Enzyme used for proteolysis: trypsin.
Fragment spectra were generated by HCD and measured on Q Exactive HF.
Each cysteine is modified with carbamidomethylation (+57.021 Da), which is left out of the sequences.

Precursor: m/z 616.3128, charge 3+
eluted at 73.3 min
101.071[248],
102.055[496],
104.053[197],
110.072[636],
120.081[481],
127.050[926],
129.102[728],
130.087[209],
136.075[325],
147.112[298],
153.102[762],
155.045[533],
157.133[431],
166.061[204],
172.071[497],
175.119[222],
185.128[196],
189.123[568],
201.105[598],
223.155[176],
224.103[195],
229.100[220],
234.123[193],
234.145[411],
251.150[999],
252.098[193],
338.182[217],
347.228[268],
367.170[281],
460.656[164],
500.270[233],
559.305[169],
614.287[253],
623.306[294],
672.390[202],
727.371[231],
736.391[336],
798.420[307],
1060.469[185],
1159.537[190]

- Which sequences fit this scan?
  LHSFELAM(ox)DVKEELLG, 0.99

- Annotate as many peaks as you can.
  - immonium E, 102.055
- immonium M, 104.053
- immonium H, 110.072
- immonium F, 120.081
- y2, 189.123
- a2, 223.155
- b4-18^2+, 234.123
- b2, 251.150
- b3, 338.182
- KEEL internal, 500.270
- b5, 614.287
- b6, 727.371
- b7, 798.420
- b9, 1060.469
- b10, 1159.537

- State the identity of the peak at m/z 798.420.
  m/z 798.420 corresponds to b7, i.e. the first 7 residues (LHSFELA), charge 1+.

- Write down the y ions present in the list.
  y2.

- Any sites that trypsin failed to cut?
  Yes: after K11 (1 in all).